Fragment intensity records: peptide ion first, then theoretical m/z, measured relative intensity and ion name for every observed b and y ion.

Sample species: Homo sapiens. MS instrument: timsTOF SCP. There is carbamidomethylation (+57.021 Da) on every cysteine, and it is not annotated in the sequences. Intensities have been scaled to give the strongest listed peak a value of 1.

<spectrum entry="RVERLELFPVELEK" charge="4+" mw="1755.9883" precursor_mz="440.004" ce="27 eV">
<mz>389.24 392.23 448.77 518.28 522.30 570.83 617.35 620.36 714.40 783.45</mz>
<intensity>0.60 0.84 0.73 0.51 0.92 0.72 0.49 0.73 1.00 0.40</intensity>
<annotation>"y3" "b6++" "b7++" "y4" "b8++" "b9++" "y5" "b10++" "y6" "b6"</annotation>
</spectrum>

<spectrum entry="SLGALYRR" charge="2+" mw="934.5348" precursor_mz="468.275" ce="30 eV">
<mz>329.18 494.28 605.33 607.37 678.40 735.43</mz>
<intensity>1.00 0.60 0.64 0.64 0.80 0.72</intensity>
<annotation>"b4" "y3" "b6" "y4" "y5" "y6"</annotation>
</spectrum>

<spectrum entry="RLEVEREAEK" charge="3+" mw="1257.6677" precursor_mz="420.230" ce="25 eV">
<mz>270.19 276.16 316.67 347.19 381.19 392.23 399.24 430.73 456.75 476.24 492.27 495.25 498.30 551.79 556.79 627.35 632.34 761.38 783.45 860.45 912.49 989.49 1102.57</mz>
<intensity>0.06 0.07 0.08 0.10 0.10 0.13 0.37 0.11 0.47 0.09 0.52 0.07 0.16 0.11 1.00 0.15 0.04 0.10 0.03 0.11 0.06 0.09 0.03</intensity>
<annotation>"b2" "y2" "y5++" "y3" "y6++" "b6++" "b3" "y7++" "b7++" "y4" "b8++" "y8++" "b4" "y9++" "b9++" "b5" "y5" "y6" "b6" "y7" "b7" "y8" "y9"</annotation>
</spectrum>

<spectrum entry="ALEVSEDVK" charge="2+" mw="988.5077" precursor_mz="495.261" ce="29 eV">
<mz>246.18 314.17 361.21 413.24 490.25 500.27 577.28 676.35 805.39 918.48</mz>
<intensity>0.39 0.56 0.59 0.38 0.53 0.30 1.00 0.87 0.61 0.20</intensity>
<annotation>"y2" "b3" "y3" "b4" "y4" "b5" "y5" "y6" "y7" "y8"</annotation>
</spectrum>

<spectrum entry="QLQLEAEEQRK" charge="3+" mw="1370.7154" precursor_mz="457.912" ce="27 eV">
<mz>242.15 303.21 345.18 370.21 380.70 431.27 445.22 483.29 501.76 560.32 565.79 612.34 613.31 622.34 689.36 760.39 812.41 889.44 1002.52</mz>
<intensity>0.19 0.19 0.37 0.31 0.49 0.76 0.96 0.29 1.00 0.32 0.18 0.10 0.31 0.31 0.28 0.40 0.25 0.30 0.32</intensity>
<annotation>"b2" "y2" "y5++" "b3" "y6++" "y3" "y7++" "b4" "y8++" "y4" "y9++" "b5" "b10++" "y10++" "y5" "y6" "b7" "y7" "y8"</annotation>
</spectrum>

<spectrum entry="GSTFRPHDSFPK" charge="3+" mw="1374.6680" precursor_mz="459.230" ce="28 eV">
<mz>244.17 323.67 391.23 449.71 478.27 492.26 565.79 593.29 616.31 783.39</mz>
<intensity>0.55 0.58 0.36 1.00 0.34 0.74 0.60 0.28 0.57 0.31</intensity>
<annotation>"y2" "b6++" "y3" "b8++" "y4" "y8++" "y9++" "y5" "y10++" "b7"</annotation>
</spectrum>

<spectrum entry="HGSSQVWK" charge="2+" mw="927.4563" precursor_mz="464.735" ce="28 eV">
<mz>195.09 282.12 333.19 369.15 497.21 596.28 647.35 782.36 791.40</mz>
<intensity>0.74 0.93 0.54 0.73 1.00 0.73 0.77 0.47 0.53</intensity>
<annotation>"b2" "b3" "y2" "b4" "b5" "b6" "y5" "b7" "y7"</annotation>
</spectrum>

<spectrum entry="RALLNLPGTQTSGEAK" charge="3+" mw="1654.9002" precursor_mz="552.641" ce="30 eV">
<mz>341.22 488.24 491.25 568.36 592.29 681.44 714.89 720.35 878.42 975.47</mz>
<intensity>1.00 0.95 0.75 0.97 0.69 0.97 0.08 0.45 0.96 0.59</intensity>
<annotation>"b6++" "y10++" "y5" "b5" "y6" "b6" "y14++" "y7" "y9" "y10"</annotation>
</spectrum>

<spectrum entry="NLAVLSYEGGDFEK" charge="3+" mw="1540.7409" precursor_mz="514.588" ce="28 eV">
<mz>299.17 398.24 472.70 511.32 598.36 944.40 1031.43</mz>
<intensity>1.00 0.58 0.92 0.84 0.84 0.28 0.07</intensity>
<annotation>"b3" "b4" "y8++" "b5" "b6" "y8" "y9"</annotation>
</spectrum>

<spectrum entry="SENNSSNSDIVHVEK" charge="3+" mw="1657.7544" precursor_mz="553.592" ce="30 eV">
<mz>331.12 375.22 445.17 564.29 607.80 611.35 619.23 724.44</mz>
<intensity>0.68 1.00 0.67 0.47 0.79 0.79 0.10 0.50</intensity>
<annotation>"b3" "y3" "b4" "y10++" "y11++" "y5" "b6" "y6"</annotation>
</spectrum>

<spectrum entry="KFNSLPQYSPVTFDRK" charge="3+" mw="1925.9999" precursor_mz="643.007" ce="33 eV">
<mz>333.68 390.21 431.74 533.27 581.80 590.33 666.36 687.38 765.43 815.44 862.48 949.51 978.50 1337.68</mz>
<intensity>0.79 0.68 0.83 0.89 0.71 0.55 0.40 0.44 0.54 0.34 1.00 0.21 0.79 0.71</intensity>
<annotation>"y5++" "b3" "y7++" "b9++" "b10++" "b5" "y5" "b6" "y6" "b7" "y7" "y8" "b8" "y11"</annotation>
</spectrum>

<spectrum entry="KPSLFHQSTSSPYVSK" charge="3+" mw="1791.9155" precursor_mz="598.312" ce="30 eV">
<mz>234.14 297.17 419.73 426.27 573.34 593.33 600.80 680.36 684.33 710.40 767.39 832.92 868.44 925.49 955.47 1113.57</mz>
<intensity>0.47 0.52 0.44 0.53 0.49 0.39 1.00 0.32 0.43 0.42 0.35 0.79 0.31 0.05 0.35 0.13</intensity>
<annotation>"y2" "y5++" "b7++" "b4" "b5" "y5" "b11++" "y6" "y12++" "b6" "y7" "y15++" "y8" "b8" "y9" "b10"</annotation>
</spectrum>

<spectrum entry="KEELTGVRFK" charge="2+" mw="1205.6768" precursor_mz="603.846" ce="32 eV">
<mz>387.19 500.27 606.37 707.42 820.50 949.55</mz>
<intensity>0.61 1.00 0.72 0.56 0.55 0.85</intensity>
<annotation>"b3" "b4" "y5" "y6" "y7" "y8"</annotation>
</spectrum>